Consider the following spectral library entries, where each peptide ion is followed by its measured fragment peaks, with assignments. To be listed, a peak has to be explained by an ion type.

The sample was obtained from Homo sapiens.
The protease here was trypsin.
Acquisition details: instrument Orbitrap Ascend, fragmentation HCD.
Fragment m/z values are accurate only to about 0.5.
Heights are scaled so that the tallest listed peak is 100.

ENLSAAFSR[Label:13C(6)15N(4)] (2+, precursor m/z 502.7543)
120.1 5 imm(F)
185.1 10 y1
226.0 22 b2-H2O
244.1 19 b2
254.1 6 y2-H2O
272.1 9 y2
339.1 8 b3-H2O
401.2 7 y3-H2O
419.2 17 y3
426.1 5 b4-H2O
490.3 46 y4
497.2 3 b5-H2O
543.2 4 y5-H2O
561.4 66 y5
630.3 6 y6-H2O
648.4 100 y6
649.4 7 y6 M+1
761.5 39 y7
875.5 3 y8
ID confidence: 99%

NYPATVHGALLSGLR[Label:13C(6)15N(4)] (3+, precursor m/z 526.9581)
136.0 45 imm(Y)
185.0 27 y1
250.0 72 a2
298.2 20 y2
355.1 17 y3
357.1 16 b3-H2O
442.3 21 y4
467.3 30 y9 2+
555.4 34 y5
567.4 23 y11 2+
602.9 24 y12 2+
651.4 100 y13 2+
668.5 16 y6
796.6 70 y8
933.5 38 y9
ID confidence: 99%